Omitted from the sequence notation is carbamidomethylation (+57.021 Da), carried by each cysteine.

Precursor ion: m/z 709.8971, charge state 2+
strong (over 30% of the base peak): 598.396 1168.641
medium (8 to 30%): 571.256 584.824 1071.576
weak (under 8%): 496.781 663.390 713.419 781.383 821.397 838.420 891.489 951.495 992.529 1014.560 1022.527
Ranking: {"LHPGGPFDPLGLAK": 0.90}
PTMs: none
Molecular formula: C67H103N17O17
Monoisotopic mass: 1417.7718 Da
Precursor error: +5.5 ppm
Intensity explained: 86%
Cleavages seen: 5 of 13
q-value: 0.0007
Peak assignments:
m/z 598.396: y6
m/z 713.419: y7 +D
m/z 1014.560: y10 +GPF
m/z 1071.576: y11 +G
m/z 1168.641: y12 +P
m/z 584.824: y12++
m/z 821.397: b8
m/z 571.256: internal PGGPFD

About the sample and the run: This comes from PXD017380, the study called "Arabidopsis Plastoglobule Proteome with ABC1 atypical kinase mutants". Sample species: Arabidopsis thaliana. Conditions of this sample: strain: Col-0; time: 2.5 weeks growth; medium: soil, 16 hour photoperiod. Enzyme: trypsin. Spectra from Q Exactive.